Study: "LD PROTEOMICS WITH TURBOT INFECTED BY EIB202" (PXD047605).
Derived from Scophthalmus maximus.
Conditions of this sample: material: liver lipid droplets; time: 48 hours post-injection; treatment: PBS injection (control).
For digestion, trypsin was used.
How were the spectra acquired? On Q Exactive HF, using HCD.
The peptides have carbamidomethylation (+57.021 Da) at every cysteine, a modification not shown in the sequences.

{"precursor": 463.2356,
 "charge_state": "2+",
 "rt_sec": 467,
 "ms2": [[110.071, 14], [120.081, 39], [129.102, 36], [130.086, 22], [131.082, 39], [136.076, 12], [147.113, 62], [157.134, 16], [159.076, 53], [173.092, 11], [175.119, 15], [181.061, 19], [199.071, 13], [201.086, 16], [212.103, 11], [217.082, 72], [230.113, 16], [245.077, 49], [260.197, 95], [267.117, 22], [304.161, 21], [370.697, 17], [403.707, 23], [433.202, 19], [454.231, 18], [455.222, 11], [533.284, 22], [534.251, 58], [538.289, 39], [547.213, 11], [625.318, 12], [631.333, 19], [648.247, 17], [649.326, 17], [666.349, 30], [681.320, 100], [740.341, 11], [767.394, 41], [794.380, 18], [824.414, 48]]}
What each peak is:
mz,ion
147.11,y1 +K
260.20,y2 +I
538.29,y4 +YD
666.35,y5 +Q
767.39,y6 +T
824.41,y7 +G
159.08,b2 +TG
129.10,y1-H2O
130.09,y1-NH3
649.33,y5-NH3
403.71,y7-H2O²⁺
131.08,a2
454.23,prec-H2O²⁺
212.10,internal-TQ-H2O
230.11,internal-TQ
136.08,immonium Y
Peptide: TGTQYDIK, 0.99
Chemical formula: C40H64N10O15
Calculated mass: 924.4553 Da
Error: +1.5 ppm
Intensity explained: 47%
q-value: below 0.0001
Stretches of unproven order: Y5-D6